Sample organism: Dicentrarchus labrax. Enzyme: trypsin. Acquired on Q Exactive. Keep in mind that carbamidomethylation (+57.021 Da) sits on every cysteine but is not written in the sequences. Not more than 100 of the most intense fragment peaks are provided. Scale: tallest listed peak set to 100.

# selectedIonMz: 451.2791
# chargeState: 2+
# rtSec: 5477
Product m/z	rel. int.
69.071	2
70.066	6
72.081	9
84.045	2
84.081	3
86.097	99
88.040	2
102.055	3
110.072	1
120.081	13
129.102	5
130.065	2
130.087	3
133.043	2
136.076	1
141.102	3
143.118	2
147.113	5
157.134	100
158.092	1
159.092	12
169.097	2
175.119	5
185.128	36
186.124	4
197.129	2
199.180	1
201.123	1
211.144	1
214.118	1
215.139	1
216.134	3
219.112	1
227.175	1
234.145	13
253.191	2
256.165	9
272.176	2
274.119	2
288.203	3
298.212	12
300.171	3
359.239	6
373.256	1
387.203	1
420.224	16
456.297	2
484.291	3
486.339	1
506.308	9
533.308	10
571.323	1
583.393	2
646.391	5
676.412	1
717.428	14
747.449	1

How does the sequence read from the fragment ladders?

The precursor appears at m/z 451.2791 with charge 2+; its neutral mass is 900.544 Da.

y-ion ladder, read starting at the C-terminus, from H2O plus a proton (19.018):
y1 147.113: +128.095 = K
y2 234.145: +87.032 = S
y3 420.224: +186.079 = W
y4 533.308: +113.084 = L/I
y5 646.391: +113.083 = L/I
y6 717.428: +71.037 = A
Subtract the last y ion from the whole peptide (MH+): 184.12 = perhaps A + L/I (order unknown)

With a proton (1.007) as the starting point, the b ladder from the N-terminus reads:
b2 185.128: +184.121 = perhaps A + L/I (order unknown)
b3 256.165: +71.037 = A

These singly charged ions give only part of the sequence: (184.121 Da)ALLWSK. Each L may be isoleucine.

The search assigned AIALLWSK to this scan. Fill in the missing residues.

AI accounts for the 184.121 gap (calc. 184.121).
Whole peptide: calculated 900.543 Da, measured 900.544.

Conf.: confident, 99%
Peak identities: [(147.113, "y1 +K"), (234.145, "y2 +S"), (420.224, "y3 +W"), (533.308, "y4 +L"), (646.391, "y5 +L"), (717.428, "y6 +A"), (185.128, "b2 +AI"), (256.165, "b3 +A"), (129.102, "y1-H2O"), (130.087, "y1-NH3"), (216.134, "y2-H2O"), (157.134, "a2"), (199.180, "int. LL-CO"), (227.175, "int. LL"), (272.176, "int. LW-CO"), (274.119, "int. WS"), (298.212, "int. IAL"), (300.171, "int. LW"), (387.203, "int. LWS"), (484.291, "int. ALLW"), (84.081, "immonium K-NH3"), (86.097, "immonium L/I"), (159.092, "immonium W")]
Likely interfering peptide: NVCTEAGLFAIR, charge 3, m/z 450.90; its peaks: y1 175.119, b2 214.118, y2 288.203, y3 359.239, y4 506.308, y6 676.412, y7 747.449